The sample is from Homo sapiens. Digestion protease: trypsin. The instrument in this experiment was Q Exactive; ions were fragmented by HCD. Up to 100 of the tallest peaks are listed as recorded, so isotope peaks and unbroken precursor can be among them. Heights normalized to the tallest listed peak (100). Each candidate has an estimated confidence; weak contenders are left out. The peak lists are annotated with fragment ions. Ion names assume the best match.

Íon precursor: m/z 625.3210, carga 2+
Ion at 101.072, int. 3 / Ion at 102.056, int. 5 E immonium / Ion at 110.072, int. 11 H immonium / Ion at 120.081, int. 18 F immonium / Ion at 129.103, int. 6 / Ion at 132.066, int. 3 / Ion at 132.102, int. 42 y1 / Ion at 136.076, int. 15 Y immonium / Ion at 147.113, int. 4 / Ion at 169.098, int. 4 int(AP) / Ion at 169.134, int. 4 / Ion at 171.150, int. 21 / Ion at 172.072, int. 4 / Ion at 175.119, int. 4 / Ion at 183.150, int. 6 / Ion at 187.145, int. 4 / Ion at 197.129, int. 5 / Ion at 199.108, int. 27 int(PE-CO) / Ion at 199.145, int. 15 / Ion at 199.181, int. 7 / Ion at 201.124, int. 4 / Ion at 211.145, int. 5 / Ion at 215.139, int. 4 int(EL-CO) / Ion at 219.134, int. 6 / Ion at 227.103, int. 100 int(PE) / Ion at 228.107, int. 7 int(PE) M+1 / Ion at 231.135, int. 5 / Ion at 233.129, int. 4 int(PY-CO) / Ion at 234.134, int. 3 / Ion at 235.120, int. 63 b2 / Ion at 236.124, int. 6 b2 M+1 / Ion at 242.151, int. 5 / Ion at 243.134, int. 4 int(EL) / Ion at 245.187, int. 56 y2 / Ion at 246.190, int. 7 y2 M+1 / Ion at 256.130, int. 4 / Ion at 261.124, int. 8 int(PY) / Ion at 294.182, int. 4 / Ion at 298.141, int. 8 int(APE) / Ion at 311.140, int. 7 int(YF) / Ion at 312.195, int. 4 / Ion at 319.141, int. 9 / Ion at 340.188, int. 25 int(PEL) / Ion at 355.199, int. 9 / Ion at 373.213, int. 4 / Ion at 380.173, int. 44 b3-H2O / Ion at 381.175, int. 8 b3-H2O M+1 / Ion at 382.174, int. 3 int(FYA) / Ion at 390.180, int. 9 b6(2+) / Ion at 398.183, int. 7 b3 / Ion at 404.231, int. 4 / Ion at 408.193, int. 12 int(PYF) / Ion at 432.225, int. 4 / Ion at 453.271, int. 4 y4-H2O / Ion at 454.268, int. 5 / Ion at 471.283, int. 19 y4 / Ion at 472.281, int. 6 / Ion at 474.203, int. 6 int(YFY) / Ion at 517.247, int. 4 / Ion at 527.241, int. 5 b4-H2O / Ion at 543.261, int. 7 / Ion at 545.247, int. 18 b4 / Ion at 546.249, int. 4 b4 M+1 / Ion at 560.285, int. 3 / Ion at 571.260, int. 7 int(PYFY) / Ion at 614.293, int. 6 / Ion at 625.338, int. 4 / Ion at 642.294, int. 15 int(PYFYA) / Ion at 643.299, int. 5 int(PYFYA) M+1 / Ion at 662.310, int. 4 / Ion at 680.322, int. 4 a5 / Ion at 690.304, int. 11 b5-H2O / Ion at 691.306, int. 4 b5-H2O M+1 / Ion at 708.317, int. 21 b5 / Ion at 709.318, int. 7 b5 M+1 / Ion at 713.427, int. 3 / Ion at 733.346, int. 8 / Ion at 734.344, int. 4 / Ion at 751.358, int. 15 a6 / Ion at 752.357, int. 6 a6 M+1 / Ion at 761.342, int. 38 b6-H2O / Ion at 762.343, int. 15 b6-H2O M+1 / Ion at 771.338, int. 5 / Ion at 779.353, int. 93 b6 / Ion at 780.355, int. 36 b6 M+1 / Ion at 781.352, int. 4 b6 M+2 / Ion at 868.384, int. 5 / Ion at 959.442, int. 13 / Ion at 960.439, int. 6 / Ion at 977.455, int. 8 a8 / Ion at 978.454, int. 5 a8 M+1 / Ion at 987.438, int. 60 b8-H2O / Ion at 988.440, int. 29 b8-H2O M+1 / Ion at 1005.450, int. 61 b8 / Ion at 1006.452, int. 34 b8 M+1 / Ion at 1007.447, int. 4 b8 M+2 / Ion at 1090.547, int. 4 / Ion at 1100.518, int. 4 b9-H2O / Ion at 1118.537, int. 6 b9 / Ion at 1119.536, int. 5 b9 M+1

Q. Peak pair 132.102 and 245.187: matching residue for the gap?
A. Peak-to-peak difference 113.085; matches leucine or isoleucine (L/I), residue mass 113.084.

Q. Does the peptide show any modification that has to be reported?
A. No, nothing to report.

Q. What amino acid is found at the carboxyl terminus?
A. Leucine or isoleucine, L/I.

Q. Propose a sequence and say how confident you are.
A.
1. HPYFYAPELL - confident

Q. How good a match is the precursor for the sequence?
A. The expected m/z is 625.3162, making the error +7.6 ppm.

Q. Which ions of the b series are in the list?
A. b2, b3, b4, b5, b6, b8 and b9.

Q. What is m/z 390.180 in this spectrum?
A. The annotation at m/z 390.180 is b6(2+), which stands for the first 6 residues (HPYFYA), charge 2+.

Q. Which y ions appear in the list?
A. y1, y2 and y4.